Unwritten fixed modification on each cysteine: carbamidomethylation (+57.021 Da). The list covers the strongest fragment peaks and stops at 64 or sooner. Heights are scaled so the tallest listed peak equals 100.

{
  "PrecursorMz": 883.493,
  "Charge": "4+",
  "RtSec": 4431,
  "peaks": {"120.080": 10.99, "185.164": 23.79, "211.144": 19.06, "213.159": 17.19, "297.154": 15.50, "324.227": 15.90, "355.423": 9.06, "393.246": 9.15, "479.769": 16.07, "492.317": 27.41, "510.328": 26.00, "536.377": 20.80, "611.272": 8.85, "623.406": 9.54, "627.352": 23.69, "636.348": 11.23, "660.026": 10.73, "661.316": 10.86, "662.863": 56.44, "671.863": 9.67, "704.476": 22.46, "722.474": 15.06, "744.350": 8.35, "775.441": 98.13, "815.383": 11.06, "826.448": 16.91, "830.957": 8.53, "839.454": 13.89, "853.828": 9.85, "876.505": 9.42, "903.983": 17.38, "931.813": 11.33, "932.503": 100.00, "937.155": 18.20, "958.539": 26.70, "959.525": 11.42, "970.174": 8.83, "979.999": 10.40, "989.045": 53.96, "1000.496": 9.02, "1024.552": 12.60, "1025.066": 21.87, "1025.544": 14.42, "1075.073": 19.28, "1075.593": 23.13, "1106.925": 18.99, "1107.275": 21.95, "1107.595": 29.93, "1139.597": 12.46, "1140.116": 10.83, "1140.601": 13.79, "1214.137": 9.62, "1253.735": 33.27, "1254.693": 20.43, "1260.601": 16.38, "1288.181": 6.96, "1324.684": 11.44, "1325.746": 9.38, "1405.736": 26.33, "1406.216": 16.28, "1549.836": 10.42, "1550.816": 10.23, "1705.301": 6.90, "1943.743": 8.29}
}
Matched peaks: [(958.539, "y8"), (479.769, "y8^2+"), (627.352, "y11^2+"), (1549.836, "y14"), (775.441, "y14^2+"), (839.454, "y15^2+"), (903.983, "y16^2+"), (932.503, "y17^2+"), (989.045, "y18^2+"), (1024.552, "y19^2+"), (1075.073, "y20^2+"), (1139.597, "y21^2+"), (937.155, "y26^3+"), (970.174, "y27^3+"), (1106.925, "y31^3+"), (213.159, "b2"), (536.377, "b5"), (623.406, "b6"), (722.474, "b7"), (1253.735, "b12"), (830.957, "y15-NH3^2+"), (704.476, "b7-H2O"), (185.164, "a2"), (211.144, "internal IP"), (297.154, "internal PQA"), (324.227, "internal IPI"), (393.246, "internal PVVP"), (661.316, "internal PVSTFE"), (120.080, "immonium F")]
Top hit: VIPILSVPVSTFETALGEQPQAPVVPNVKPFEK [0.90]
Modified residues: none
Share of listed intensity explained: 56%
Bonds covered: 14 of 32
From protein: Elongator complex protein 1 (elp1, O59704)
Location: 1216-1248
Taxon: Schizosaccharomyces pombe
Precursor neutral mass: 3529.943 Da
Order not fixed by the main ion series: V1-I2, P3-L5, P8-F12, P20-A22, P23-V25, P26-K33

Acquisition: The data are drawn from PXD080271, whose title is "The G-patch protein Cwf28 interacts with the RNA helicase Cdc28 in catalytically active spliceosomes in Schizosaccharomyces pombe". Sample organism: Schizosaccharomyces pombe. The sample: strain: h- cwf28-TAP::KanMX4; genotype: Cwf28 C-terminally TAP-tagged; material: tandem affinity purification eluate from cells; treatment: bait: Cwf28-TAP; medium: YE + 5S, 32 °C; extract: tandem affinity purification, tryptic digest. The digest was prepared with trypsin. Fragmentation: HCD; instrument: LTQ Orbitrap Elite.